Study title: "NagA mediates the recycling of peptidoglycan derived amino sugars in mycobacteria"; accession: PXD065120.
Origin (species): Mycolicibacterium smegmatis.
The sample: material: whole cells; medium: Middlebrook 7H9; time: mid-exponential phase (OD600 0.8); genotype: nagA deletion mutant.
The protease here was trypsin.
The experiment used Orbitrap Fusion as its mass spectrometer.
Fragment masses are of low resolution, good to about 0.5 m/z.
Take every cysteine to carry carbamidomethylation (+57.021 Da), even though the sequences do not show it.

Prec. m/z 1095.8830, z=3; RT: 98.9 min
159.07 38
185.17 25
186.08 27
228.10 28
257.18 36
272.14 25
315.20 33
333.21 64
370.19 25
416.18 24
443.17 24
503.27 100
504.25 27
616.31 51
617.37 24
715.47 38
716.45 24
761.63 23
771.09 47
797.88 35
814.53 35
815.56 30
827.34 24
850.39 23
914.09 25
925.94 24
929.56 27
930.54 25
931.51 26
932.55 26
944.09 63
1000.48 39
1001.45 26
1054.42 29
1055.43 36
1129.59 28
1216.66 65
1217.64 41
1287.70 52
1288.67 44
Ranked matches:
* YDHPQSVGAVGSTGTTAANALASEADVVIGIGTR	0.90
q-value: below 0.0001
From protein: acetolactate synthase (MSMEI_4545, I7GDW7)
Observed mass: 3284.627 Da
Peak annotations:
503.27: y5
1216.66: y12
333.21: y3
1287.70: y13
616.31: y6
1288.67: y13 isotope
1217.64: y12 isotope
1000.48: y10 or b21++
715.47: y7
257.18: b4++
814.53: y8
315.20: y3-H2O
1054.42: b10
1129.59: y11
929.56: y9
504.25: y5 isotope
443.17: b8++
827.34: b7
416.18: b3
617.37: y6 isotope